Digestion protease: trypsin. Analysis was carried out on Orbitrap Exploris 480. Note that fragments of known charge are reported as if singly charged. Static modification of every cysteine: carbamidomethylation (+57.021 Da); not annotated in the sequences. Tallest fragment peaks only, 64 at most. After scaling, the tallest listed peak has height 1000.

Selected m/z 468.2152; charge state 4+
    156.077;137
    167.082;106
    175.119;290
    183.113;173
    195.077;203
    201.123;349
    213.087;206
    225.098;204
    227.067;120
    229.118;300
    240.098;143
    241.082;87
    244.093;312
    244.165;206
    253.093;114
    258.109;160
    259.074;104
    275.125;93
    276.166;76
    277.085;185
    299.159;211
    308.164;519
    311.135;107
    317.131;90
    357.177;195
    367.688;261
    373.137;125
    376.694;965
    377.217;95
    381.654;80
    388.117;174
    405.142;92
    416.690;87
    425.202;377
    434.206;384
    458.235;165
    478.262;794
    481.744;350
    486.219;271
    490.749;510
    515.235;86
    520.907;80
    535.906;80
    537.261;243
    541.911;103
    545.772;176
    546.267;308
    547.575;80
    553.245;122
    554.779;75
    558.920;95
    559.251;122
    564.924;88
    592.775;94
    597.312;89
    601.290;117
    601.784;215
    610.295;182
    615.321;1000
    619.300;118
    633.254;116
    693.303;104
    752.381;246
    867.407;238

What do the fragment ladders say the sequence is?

Precursor: m/z 468.2152; charge: 4+; neutral mass: 1868.832 Da.

y ions: C-terminus first, starting mass water plus a proton (19.018):
y1 175.119: +156.101 = R
y2 276.166: +101.047 = T
y3 377.217: +101.051 = T
y4 478.262: +101.045 = T
y5 615.321: +137.059 = H
y6 752.381: +137.060 = H
y7 867.407: +115.026 = possibly D
Delta mass, final y ion to intact peptide (MH+): 1002.43 = a gap that this step does not resolve

b ladder (N-terminus first), start = proton (1.007):
b2 229.118: +228.111 = tentatively D + L/I, or E + V, or M + P, order unknown
b3 357.177: +128.059 = Q
b4 486.219: +129.042 = E
b5 633.254: +147.035 = M(+15.99)

Joining the ladders at b 633.254 and y 867.407: 370.19 = a gap that this step does not resolve

So far the sequence reads <gap 228.111>QEM(+15.99)<gap 370.19><gap 115.026>HHTTTR, with masses in place of the unread parts.

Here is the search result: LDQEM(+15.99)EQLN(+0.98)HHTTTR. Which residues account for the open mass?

LD weighs 228.111, for the gap of 228.111.
EQL weighs 370.185, for the gap of 370.19.
N(+0.98) weighs 115.027, for the gap of 115.026.
Whole peptide: calculated 1868.832 Da, measured 1868.832.

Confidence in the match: 0.99
Assignments:
y1 175.119
a2 201.123
int. N(+0.98)H-CO 225.098
b2 229.118
int. QE-H2O 240.098
int. DQ 244.093
int. N(+0.98)H 253.093
int. QE 258.109
int. EM(+15.99)-H2O 259.074
int. HH 275.125
y2 276.166
int. EM(+15.99) 277.085
y5-H2O^2+ 299.159
y5^2+ 308.164
b3 357.177
y6-H2O^2+ 367.688
int. DQE 373.137
y6^2+ 376.694
y3 377.217
int. QEM(+15.99) 405.142
y7-H2O^2+ 425.202
y7^2+ 434.206
y4 478.262
y8-H2O^2+ 481.744
b4 486.219
y8^2+ 490.749
y9-H2O^2+ 545.772
y9-NH3^2+ 546.267
y9^2+ 554.779
y5-H2O 597.312
y10-H2O^2+ 610.295
y5 615.321
y10^2+ 619.300
b5 633.254
y6 752.381
y7 867.407